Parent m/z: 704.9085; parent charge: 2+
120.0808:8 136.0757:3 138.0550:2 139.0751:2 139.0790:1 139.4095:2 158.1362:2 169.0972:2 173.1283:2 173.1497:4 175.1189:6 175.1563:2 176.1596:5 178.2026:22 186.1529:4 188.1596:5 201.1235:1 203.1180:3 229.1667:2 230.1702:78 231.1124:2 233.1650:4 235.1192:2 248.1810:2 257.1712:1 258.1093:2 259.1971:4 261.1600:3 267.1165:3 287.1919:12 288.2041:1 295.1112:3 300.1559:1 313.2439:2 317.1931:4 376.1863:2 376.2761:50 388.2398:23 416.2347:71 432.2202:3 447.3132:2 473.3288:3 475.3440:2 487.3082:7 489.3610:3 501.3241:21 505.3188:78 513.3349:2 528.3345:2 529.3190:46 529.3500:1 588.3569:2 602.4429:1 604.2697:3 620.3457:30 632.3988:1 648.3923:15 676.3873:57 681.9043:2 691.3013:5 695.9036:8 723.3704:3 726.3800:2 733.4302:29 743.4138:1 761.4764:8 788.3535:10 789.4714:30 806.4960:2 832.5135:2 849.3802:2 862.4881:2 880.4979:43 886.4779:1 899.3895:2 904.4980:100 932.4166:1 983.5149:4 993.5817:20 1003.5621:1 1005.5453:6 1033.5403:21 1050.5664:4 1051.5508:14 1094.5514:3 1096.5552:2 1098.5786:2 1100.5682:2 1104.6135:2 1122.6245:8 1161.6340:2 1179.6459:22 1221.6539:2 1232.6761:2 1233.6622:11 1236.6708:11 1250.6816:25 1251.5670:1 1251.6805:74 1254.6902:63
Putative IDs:
1. [TMT6plex]-GEIFLDEK[TMT6plex] - 99%
Calculated mass: 1407.8015 Da
Cleavages seen: 7 of 7
Species: Mus musculus
Order taken from the database: none
Identified fragments: imm(F) = 120.0808, intact tag = 230.1702, internal IF-CO = 233.1650, a1 = 259.1971, internal IF = 261.1600, b1 = 287.1919, internal FLD = 376.1863, y1 = 376.2761, a2 = 388.2398, b2 = 416.2347, y2-H2O = 487.3082, a3 = 501.3241, y2 = 505.3188, b3 = 529.3190, y3 = 620.3457, a4 = 648.3923, b4 = 676.3873, precursor-H2O²⁺ = 695.9036, y4 = 733.4302, a5 = 761.4764, b5 = 789.4714, y5-H2O = 862.4881, y5 = 880.4979, b6 = 904.4980, y6 = 993.5817, a7 = 1005.5453, b7 = 1033.5403, y7-H2O = 1104.6135, y7 = 1122.6245

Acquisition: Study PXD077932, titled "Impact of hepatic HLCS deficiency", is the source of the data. Material from Mus musculus was analysed. Sample conditions: run type: fraction series; material: liver; genotype: Hlcs floxed; time: 24 h fasted; tmt mix: eGFP-injected control and iCre-injected Hlcs liver knockout; fraction: 1. The digest was prepared with trypsin. The spectra come from Orbitrap Fusion Lumos, and fragmentation was by HCD.